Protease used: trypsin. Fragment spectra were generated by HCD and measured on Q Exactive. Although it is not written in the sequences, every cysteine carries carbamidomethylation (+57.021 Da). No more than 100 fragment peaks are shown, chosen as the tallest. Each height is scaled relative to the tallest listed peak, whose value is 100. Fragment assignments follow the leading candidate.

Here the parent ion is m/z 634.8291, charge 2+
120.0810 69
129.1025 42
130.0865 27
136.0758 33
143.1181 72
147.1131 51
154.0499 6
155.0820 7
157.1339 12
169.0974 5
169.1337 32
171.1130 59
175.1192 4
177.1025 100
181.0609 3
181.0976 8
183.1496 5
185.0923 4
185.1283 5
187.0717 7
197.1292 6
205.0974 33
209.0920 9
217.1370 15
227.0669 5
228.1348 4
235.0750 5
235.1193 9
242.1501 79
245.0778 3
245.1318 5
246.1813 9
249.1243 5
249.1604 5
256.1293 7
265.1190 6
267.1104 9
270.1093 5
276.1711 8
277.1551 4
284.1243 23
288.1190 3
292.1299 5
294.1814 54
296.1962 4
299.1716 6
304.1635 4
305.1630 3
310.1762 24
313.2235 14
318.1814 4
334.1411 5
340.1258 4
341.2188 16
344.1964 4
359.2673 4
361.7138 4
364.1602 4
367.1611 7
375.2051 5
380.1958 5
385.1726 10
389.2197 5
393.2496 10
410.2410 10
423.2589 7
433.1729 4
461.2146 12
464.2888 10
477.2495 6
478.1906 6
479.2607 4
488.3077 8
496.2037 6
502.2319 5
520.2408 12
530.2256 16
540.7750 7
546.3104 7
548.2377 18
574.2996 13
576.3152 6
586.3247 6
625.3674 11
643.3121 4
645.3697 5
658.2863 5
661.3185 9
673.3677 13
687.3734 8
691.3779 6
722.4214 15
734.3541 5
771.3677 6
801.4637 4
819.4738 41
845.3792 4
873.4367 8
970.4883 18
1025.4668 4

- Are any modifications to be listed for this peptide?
  No, there is none to report.

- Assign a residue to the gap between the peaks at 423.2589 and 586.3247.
  The observed gap, 163.0658, agrees with the residue mass of tyrosine (Y), 163.0633.

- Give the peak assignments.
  {"y1-H2O": 129.1025, "y1-NH3": 130.0865, "imm Y": 136.0758, "a2": 143.1181, "y1": 147.1131, "b2": 171.1130, "GET-H2O internal": 270.1093, "PGE internal": 284.1243, "GET internal": 288.1190, "b3": 299.1716, "y2": 310.1762, "PGET internal": 385.1726, "y3": 423.2589, "y9-H2O++": 540.7750, "PGETY internal": 548.2377, "y4": 586.3247, "PGETYI internal": 661.3185, "y5": 687.3734, "y7": 873.4367, "y8": 970.4883}

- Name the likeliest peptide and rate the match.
  AVQPGETYIYK [confident, 99%]

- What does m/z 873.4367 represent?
  That's y7 at m/z 873.4367, in other words the last 7 residues (GETYIYK), charge 1+.

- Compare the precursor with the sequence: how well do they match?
  Referenced to the computed m/z of 634.8297, the error is -0.9 ppm.

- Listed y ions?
  y1, y2, y3, y4, y5, y7 and y8.

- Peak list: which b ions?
  b2 and b3.